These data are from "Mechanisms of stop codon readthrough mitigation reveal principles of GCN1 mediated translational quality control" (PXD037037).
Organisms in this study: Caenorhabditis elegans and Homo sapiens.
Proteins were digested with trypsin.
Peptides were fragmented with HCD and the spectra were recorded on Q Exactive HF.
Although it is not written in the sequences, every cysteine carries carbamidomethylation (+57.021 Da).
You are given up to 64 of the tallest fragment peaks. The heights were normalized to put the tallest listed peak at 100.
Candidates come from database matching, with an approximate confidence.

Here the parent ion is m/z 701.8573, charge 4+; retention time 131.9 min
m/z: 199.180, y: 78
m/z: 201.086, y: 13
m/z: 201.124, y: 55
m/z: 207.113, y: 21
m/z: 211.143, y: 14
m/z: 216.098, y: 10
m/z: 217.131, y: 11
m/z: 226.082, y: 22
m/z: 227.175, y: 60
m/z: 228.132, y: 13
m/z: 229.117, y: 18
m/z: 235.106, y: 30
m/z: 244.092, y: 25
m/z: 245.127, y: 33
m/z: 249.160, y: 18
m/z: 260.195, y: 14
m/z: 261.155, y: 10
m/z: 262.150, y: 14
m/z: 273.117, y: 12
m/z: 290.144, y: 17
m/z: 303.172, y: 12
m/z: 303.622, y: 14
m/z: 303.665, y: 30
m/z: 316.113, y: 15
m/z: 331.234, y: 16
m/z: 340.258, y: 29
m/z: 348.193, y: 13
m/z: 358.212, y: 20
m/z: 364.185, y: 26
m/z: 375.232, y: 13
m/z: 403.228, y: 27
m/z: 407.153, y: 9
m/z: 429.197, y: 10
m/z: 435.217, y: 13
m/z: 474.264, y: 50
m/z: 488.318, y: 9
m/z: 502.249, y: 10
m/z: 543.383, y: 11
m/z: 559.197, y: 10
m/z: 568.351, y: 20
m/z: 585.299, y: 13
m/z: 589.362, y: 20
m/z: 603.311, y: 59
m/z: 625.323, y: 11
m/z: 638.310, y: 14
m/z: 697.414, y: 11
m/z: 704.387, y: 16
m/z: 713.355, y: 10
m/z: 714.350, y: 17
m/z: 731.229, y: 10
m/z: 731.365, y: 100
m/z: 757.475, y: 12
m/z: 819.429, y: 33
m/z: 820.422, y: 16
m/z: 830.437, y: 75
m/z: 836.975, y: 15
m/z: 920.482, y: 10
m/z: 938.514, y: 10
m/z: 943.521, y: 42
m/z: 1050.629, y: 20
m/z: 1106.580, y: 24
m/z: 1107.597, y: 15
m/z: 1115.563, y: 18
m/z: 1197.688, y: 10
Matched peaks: y2 +DR at 290.144 | y3 +L at 403.228 | y4 +A at 474.264 | y5 +E at 603.311 | y6 +Q at 731.365 | y7 +V at 830.437 | y8 +L at 943.521 | y9 +Y at 1106.580 | b2 +IL at 227.175 | b3 +L at 340.258 | b6 +LDE at 697.414 | y2-NH3 at 273.117 | y5-H2O at 585.299 | y6-H2O at 713.355 | b9-H2O at 938.514 | a2 at 199.180 | internal-EA at 201.086 | internal-LD-CO at 201.124 | internal-EN-CO at 216.098 | internal-EN-H2O at 226.082 | internal-VQ at 228.132 | internal-LD at 229.117 | internal-EN at 244.092 | internal-DEA at 316.113 | internal-NEY at 407.153 | internal-LDEA at 429.197
Candidate: ILLLDEATSALDAENEYLVQEALDR, 0.90
PTMs: none | Calculated mass: 2803.4127 Da | Mass error: -4.5 ppm | Bond coverage: 11 of 24 | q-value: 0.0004 | Taxon: Homo sapiens | Observed mass: 2803.400 Da